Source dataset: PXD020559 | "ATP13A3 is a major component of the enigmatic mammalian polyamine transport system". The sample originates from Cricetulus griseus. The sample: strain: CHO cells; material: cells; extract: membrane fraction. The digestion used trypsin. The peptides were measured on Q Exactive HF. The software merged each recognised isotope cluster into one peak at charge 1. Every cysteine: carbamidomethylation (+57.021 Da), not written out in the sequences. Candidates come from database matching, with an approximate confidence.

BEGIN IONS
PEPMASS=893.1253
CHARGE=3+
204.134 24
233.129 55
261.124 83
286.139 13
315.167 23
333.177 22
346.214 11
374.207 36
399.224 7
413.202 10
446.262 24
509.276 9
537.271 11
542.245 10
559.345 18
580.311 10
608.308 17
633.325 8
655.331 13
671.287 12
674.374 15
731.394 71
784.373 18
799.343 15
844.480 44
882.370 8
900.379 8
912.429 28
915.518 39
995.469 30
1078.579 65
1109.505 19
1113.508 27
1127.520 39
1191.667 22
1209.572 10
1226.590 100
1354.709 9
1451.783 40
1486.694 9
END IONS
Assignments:
- 204.134: y2
- 233.129: internal-PY-CO
- 261.124: internal-PY
- 286.139: internal-IGD
- 315.167: y3-H2O
- 333.177: y3
- 374.207: internal-PYI
- 399.224: internal-IGDI
- 413.202: internal-PVTD
- 446.262: y4
- 537.271: internal-PYIY
- 542.245: internal-PVTDE
- 559.345: y5
- 608.308: internal-PYIYA
- 655.331: b6
- 671.287: internal-PVTDEE
- 674.374: y6
- 731.394: y7
- 784.373: b7
- 844.480: y8
- 912.429: b8
- 915.518: y9
- 995.469: b9-H2O
- 1078.579: y10
- 1109.505: b10-H2O
- 1127.520: b10
- 1191.667: y11
- 1209.572: b11-NH3
- 1226.590: b11
- 1451.783: y13
- 1486.694: b13
Top hit: IPVTDEEQTNVPYIYAIGDILEGK (confident)
Mods: none | Backbone bonds with an ion: 15 of 23 | Order taken from the database: I1-E6, T9-N10, P12-Y13, G23-K24